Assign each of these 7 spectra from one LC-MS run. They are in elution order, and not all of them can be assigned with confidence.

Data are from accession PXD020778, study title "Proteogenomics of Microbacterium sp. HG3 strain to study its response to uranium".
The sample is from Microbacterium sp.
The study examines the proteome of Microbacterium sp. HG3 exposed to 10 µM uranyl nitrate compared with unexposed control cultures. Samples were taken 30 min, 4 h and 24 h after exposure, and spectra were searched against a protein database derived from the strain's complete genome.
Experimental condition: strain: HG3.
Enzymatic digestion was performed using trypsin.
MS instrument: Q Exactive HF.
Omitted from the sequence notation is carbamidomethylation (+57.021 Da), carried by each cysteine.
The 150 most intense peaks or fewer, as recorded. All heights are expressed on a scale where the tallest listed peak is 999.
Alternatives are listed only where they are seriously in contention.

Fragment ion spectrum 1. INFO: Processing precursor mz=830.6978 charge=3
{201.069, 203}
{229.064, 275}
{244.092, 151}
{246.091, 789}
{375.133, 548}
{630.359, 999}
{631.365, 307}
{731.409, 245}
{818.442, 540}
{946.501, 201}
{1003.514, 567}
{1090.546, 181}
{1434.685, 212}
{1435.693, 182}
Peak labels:
y6	630.359
y7 +T	731.409
y8 +S	818.442
y10 +GA	946.501
y11 +G	1003.514
y12 +S	1090.546
y16	1434.685
b2 +MN	246.091
b3 +E	375.133
b2-NH3	229.064
internal-NE	244.092
y6 M+1	631.365
y16 M+1	1435.693
Top candidate: MNESEADAAHGESASGGASTPTGLSR (90%)
Intensity explained: 96%
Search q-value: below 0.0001
Residues whose order the peaks leave open: M1-N2, S4-H10, G11-A14, G17-A18, P21-R26

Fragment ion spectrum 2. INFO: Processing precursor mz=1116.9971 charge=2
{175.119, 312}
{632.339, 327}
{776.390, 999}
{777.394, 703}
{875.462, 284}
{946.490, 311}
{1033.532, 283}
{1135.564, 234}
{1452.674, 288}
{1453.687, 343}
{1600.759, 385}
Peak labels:
y1 +R	175.119
y6	632.339
y8 +GS	776.390
y9 +V	875.462
y10 +A	946.490
y11 +S	1033.532
y16	1452.674
y8 M+1	777.394
y16 M+1	1453.687
Top candidate: GGGLSDM(+15.99)FGGGM(+15.99)TSAVGSSGLAER (90%)
Intensity explained: 86%
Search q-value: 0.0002
Residues whose order the peaks leave open: G1-F8, G9-T13, G17-S18, S19-E23

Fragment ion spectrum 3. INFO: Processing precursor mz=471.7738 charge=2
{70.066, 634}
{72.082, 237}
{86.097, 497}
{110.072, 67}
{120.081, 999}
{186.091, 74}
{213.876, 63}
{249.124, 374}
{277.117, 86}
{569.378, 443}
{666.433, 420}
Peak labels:
y5	569.378
y6 +P	666.433
b2 +FE	277.117
a2	249.124
immonium P	70.066
immonium L/I	86.097
immonium F	120.081
Top candidate: FEPPALLR (90%)
Intensity explained: 89%
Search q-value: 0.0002
Residues whose order the peaks leave open: F1-E2, P4-R8

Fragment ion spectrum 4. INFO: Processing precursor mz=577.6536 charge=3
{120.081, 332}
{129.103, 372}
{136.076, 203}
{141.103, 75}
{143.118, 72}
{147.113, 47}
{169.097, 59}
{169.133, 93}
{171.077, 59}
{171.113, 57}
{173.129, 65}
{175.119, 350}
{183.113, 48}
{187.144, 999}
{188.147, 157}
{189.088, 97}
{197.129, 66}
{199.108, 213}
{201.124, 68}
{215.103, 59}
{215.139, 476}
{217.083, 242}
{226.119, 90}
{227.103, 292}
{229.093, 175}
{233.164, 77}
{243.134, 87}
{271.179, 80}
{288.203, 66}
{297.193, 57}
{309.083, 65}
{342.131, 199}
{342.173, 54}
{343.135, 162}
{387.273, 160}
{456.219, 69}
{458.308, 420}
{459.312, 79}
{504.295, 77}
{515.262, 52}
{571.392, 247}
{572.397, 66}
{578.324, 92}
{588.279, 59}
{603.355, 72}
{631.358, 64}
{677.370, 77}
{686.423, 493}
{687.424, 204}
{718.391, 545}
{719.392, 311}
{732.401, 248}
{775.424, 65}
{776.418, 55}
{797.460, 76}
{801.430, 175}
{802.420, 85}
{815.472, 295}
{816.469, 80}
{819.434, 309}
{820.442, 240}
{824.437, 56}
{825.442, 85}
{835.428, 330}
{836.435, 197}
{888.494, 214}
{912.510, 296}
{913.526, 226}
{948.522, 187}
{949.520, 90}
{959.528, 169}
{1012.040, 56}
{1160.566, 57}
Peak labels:
y1 +R	175.119
y2 +I	288.203
y3 +V	387.273
y4 +A	458.308
y5 +L	571.392
y6 +D	686.423
y7 +E	815.472
y8 +P	912.510
b4	504.295
b5 +V	603.355
b6 +D	718.391
b7 +T	819.434
b10 +PED	1160.566
y2-NH3	271.179
y7-H2O	797.460
b7-H2O	801.430
b7-NH3	802.420
internal-PED	342.131
immonium F	120.081
y4 M+1	459.312
y5 M+1	572.397
y6 M+1	687.424
b6 M+1	719.392
y7 M+1	816.469
b7 M+1	820.442
Top candidate: FRVTVDTPEDLAVIR (99%)
Intensity explained: 43%
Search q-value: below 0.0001
Residues whose order the peaks leave open: F1-T4

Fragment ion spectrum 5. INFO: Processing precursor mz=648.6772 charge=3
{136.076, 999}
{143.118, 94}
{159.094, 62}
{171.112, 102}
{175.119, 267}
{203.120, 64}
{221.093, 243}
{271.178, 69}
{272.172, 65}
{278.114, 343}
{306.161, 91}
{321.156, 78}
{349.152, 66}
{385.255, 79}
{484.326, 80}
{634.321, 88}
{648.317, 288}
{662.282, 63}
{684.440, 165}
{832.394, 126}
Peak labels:
y1 +R	175.119
y2 +P	272.172
y3 +I	385.255
y4 +V	484.326
y6 +SL	684.440
b8	832.394
Top candidate: GRGEDFVAVDDVSLVIPR (90%)
Intensity explained: 23%
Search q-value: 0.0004
Residues whose order the peaks leave open: G1-A8, V9-V12, S13-L14

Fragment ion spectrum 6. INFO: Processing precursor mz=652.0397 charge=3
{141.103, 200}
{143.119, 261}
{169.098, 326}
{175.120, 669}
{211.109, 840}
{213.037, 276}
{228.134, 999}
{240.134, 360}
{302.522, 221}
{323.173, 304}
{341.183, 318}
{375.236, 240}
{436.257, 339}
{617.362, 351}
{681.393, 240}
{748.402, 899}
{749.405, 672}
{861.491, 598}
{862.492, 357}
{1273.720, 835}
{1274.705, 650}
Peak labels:
y1 +R	175.120
y3 +TV	375.236
y5 +LE	617.362
y6 +M	748.402
y7 +L	861.491
y11	1273.720
b2 +VQ	228.134
b7	681.393
b2-NH3	211.109
internal-PA-CO	141.103
internal-PA	169.098
internal-PAA	240.134
internal-PAAT	341.183
y6 M+1	749.405
y7 M+1	862.492
Top candidate: VQPAATLPTTLLMLETVR (90%)
Intensity explained: 79%
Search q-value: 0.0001
Residues whose order the peaks leave open: V1-Q2, P3-L7, P8-L11, L14-E15, T16-V17

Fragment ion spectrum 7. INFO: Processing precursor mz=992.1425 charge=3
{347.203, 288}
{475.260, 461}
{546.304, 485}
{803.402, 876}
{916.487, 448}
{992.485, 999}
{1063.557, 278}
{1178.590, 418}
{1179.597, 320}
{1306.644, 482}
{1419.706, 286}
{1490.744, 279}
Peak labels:
y3 +ATR	347.203
y5 +GA	475.260
y6 +A	546.304
y8 +EQ	803.402
y9 +L	916.487
y10 +F	1063.557
y11 +D	1178.590
y12 +Q	1306.644
y13 +L	1419.706
y14 +A	1490.744
y11 M+1	1179.597
Top candidate: ADYMGMLGTVMNSLALQDFLEQAGAATR (45%) / ADYM(+15.99)GMLGTVMNALALQDFLEQAGAATR (40%)
More than one sequence is compatible with the scan.